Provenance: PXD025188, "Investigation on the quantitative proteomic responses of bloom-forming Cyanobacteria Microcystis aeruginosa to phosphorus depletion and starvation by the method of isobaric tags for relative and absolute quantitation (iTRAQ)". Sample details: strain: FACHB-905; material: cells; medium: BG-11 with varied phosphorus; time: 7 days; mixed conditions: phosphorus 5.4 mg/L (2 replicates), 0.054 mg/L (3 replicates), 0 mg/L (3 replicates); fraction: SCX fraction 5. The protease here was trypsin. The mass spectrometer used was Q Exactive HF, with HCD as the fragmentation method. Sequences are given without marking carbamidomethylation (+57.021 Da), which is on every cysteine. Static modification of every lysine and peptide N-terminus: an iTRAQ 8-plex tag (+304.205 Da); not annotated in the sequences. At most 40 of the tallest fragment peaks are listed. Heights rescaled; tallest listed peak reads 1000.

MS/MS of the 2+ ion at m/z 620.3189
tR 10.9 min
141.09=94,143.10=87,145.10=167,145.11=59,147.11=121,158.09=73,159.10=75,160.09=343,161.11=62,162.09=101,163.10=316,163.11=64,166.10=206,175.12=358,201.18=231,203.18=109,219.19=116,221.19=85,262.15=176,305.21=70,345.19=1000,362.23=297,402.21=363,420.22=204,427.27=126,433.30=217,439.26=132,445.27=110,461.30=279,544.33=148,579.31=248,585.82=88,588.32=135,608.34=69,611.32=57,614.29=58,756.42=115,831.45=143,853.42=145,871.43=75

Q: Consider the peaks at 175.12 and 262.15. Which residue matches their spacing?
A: Gap: 87.03 | Match: serine (S) | Residue mass: 87.03

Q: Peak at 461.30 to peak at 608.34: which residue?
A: Observed 147.04, residue mass 147.04, matched to methionine (M) with oxidation.

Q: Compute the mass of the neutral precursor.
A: 1238.623 Da, i.e. (m/z − 1.00728) × 2.

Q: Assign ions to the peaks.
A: y1+ +R 175.12; y2+ +S 262.15; y4+ +GT 420.22; b1+ +G 362.23; b2+ +V 461.30; b3+ +M[Oxidation] 608.34; y1-NH3+ 158.09; y3-H2O+ 345.19; y4-H2O+ 402.21; y6-H2O+ 614.29; b3-CH4SO+ 544.33; b5-CH4SO+ 756.42; a2+ 433.30; p-CH4SO++ 588.32; p-H2O++ 611.32; intact tag 305.21

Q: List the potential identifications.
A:
- GVM[Oxidation]PDGTSR, probability 99%

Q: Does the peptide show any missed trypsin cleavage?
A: No site was missed.

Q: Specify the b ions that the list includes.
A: b1, b2 and b3.

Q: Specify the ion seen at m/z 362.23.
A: m/z 362.23 represents b1+, namely the first residue (G), charge 1+.

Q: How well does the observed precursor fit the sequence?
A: The mass error is 0.0 ppm, as the calculated m/z is 620.3189.